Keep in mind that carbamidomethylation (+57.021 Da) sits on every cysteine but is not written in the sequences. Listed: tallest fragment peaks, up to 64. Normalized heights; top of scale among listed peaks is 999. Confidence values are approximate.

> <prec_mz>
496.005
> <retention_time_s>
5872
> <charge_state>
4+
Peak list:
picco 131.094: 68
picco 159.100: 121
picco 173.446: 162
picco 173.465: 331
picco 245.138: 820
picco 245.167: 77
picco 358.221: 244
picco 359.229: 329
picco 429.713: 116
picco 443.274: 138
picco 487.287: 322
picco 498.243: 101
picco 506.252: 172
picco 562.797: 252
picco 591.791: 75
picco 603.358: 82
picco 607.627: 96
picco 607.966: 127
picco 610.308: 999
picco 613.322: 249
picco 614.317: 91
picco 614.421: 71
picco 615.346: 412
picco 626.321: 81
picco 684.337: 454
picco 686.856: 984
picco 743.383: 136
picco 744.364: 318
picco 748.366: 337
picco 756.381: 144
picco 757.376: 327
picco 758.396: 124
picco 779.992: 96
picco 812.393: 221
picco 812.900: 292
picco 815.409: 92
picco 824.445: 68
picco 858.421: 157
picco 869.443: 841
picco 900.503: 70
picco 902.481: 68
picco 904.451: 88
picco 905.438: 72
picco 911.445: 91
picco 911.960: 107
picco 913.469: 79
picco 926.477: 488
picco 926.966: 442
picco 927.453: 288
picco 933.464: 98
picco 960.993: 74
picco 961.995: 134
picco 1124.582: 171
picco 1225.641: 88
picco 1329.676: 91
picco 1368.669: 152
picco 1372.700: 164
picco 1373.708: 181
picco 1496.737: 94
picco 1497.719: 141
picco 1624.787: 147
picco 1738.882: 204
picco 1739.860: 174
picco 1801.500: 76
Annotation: 131.094 [z1 +K]; 245.138 [z2 +N]; 358.221 [z3 +I]; 610.308 [z5 +DH]; 757.376 [z6 +F]; 858.421 [z7 +T]; 429.713 [z7^2]; 498.243 [z8^2 +H]; 684.337 [z11^2 +WVS]; 748.366 [z12^2 +Q]; 812.393 [z13^2 +Q]; 933.464 [z15^2 +LE]; 359.229 [c3 +VLE]; 487.287 [c4 +Q]; 615.346 [c5 +Q]; 900.503 [c7 +WV]; 1124.582 [c9 +SH]; 562.797 [c9^2]; 1225.641 [c10 +T]; 613.322 [c10^2]; 1372.700 [c11 +F]; 686.856 [c11^2]; 744.364 [c12^2 +D]; 1624.787 [c13 +H]; 812.900 [c13^2]; 869.443 [c14^2 +I]; 1368.669 [z11+1]; 1496.737 [z12+1]; 1373.708 [c11 isotope]
Assignment: VLEQQWVSHTFDHINK
Estimated confidence: 0.99
Calculated monoisotopic mass: 1979.9854 Da | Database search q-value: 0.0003 | Organism: Mus musculus | Stretches of unproven order: L2-E3, W6-V7

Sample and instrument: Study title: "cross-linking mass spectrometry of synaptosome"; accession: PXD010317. The sample analysed here came from Mus musculus. Cleaved with trypsin. Mass spectrometer LTQ Orbitrap Elite, fragmentation ETD.